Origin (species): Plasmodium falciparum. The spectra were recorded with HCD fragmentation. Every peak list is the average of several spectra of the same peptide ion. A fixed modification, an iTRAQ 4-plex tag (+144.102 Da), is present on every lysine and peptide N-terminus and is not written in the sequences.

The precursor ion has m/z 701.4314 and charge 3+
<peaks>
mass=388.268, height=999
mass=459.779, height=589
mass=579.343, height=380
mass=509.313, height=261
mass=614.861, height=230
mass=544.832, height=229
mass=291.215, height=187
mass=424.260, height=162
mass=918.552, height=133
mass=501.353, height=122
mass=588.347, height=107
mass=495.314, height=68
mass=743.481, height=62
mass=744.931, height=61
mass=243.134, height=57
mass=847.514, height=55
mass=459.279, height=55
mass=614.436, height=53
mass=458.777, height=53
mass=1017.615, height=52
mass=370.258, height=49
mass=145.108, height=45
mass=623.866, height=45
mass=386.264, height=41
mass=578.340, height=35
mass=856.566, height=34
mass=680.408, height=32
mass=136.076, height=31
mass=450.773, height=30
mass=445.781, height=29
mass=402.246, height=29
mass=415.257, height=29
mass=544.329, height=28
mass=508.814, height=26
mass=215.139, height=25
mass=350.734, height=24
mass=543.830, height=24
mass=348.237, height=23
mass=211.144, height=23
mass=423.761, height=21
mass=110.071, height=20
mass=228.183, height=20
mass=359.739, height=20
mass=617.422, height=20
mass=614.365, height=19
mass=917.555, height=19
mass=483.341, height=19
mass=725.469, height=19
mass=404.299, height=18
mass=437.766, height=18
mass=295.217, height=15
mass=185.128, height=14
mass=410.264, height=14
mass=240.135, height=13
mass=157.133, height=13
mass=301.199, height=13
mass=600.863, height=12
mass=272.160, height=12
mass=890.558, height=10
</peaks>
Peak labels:
m/z 145.11: intact tag
m/z 157.13: internal-AL-CO
m/z 185.13: internal-AL
m/z 211.14: internal-IP
m/z 215.14: internal-IT
m/z 243.13: internal-LE
m/z 272.16: internal-SAL
m/z 291.22: y1
m/z 350.73: b4-H2O 2+
m/z 359.74: b4 2+
m/z 370.26: y2-H2O
m/z 388.27: y2
m/z 415.26: b5-H2O 2+
m/z 424.26: b5 2+
m/z 450.77: b6-H2O 2+
m/z 459.78: b6 2+
m/z 483.34: y3-H2O
m/z 501.35: y3
m/z 509.31: b7 2+
m/z 544.83: b8 2+
m/z 579.34: b9-H2O 2+
m/z 588.35: b9 2+
m/z 614.44: y4
m/z 614.86: b10-H2O 2+
m/z 617.42: b3
m/z 623.87: b10 2+
m/z 680.41: b11 2+
m/z 725.47: y5-H2O
m/z 743.48: y5
m/z 744.93: b12 2+
m/z 847.51: b5
m/z 856.57: y6
m/z 890.56: a6
m/z 918.55: b6
m/z 1017.62: b7
Putative peptide: KSITEAVASALEIIPK, very strong, 99%
Formula: C87[13C]9H168N21[15N]3O27 | Calculated monoisotopic mass: 2101.2724 Da | Matched intensity: 87%